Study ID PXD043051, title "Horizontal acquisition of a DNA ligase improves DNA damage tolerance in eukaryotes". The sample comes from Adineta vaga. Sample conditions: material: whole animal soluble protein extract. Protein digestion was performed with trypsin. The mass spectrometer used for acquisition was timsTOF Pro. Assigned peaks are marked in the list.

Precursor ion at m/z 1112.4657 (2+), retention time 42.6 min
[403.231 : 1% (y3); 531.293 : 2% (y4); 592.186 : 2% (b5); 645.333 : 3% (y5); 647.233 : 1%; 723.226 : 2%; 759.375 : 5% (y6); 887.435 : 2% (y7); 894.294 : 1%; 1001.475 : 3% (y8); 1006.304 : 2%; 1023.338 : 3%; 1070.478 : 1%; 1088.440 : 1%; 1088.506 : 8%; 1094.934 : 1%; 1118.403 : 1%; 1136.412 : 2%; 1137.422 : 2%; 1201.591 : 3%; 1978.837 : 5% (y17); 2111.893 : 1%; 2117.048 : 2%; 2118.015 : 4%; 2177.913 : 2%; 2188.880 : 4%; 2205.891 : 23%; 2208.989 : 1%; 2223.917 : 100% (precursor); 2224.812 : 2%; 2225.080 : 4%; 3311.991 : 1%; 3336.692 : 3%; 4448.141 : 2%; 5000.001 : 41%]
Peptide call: NMAC(+57.02)DM(+15.99)GNEIANQNNQIDR, 90%
Calculated mass: 2222.9103 Da
Precursor mass error: +2.9 ppm
Order not shown by the fragments: N1-M2, A3-D5, M6-A11, I17-R19